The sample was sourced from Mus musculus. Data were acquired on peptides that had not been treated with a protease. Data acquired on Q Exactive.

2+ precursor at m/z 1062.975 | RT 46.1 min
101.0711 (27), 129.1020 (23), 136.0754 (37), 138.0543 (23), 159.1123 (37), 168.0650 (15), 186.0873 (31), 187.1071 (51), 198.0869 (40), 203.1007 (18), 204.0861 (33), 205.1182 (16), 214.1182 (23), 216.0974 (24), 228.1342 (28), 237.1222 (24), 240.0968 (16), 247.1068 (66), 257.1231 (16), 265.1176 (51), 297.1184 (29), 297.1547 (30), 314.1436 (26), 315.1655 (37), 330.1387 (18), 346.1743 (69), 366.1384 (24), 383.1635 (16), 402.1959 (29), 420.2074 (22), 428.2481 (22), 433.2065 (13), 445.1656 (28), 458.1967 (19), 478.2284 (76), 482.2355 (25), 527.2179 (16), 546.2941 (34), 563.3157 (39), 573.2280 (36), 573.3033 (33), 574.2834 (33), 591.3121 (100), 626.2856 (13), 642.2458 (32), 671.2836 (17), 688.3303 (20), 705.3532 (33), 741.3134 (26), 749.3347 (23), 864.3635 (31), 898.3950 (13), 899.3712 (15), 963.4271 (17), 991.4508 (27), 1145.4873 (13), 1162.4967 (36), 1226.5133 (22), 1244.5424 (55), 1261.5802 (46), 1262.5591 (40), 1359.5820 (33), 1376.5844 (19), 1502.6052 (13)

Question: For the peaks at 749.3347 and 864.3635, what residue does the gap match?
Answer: gap=115.0288; residue=aspartate (D); residue mass=115.0269

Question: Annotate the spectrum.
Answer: 205.1182 y2; 420.2074 y4; 749.3347 y8; 864.3635 y9; 963.4271 y10; 265.1176 b2; 478.2284 b4; 591.3121 b5; 705.3532 b6; 991.4508 b9; 1162.4967 b11; 1261.5802 b12; 1376.5844 b13; 187.1071 y2-H2O; 402.1959 y4-H2O; 247.1068 b2-H2O; 346.1743 b3-H2O; 573.3033 b5-H2O; 574.2834 b5-NH3; 688.3303 b6-NH3; 1145.4873 b11-NH3; 1244.5424 b12-NH3; 1359.5820 b13-NH3; 237.1222 a2; 563.3157 a5; 186.0873 internal GQ; 198.0869 internal QS-H2O; 214.1182 internal VN; 216.0974 internal QS; 228.1342 internal NI; 257.1231 internal QQ; 297.1547 internal TVN-H2O; 314.1436 internal GQQ; 315.1655 internal TVN; 330.1387 internal GSGQ; 428.2481 internal TVNI; 101.0711 imm(Q); 136.0754 imm(Y)

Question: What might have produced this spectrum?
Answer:
#1 YTVNINGNDGNVDGSGQQSVS | almost certain, 99%

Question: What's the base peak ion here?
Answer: m/z 591.3121 = b5; the first 5 residues (YTVNI), charge 1+.

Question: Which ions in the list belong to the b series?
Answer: b2, b4, b5, b6, b9, b11, b12 and b13.

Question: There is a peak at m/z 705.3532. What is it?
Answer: At m/z 705.3532: b6, corresponding to the first 6 residues (YTVNIN), charge 1+.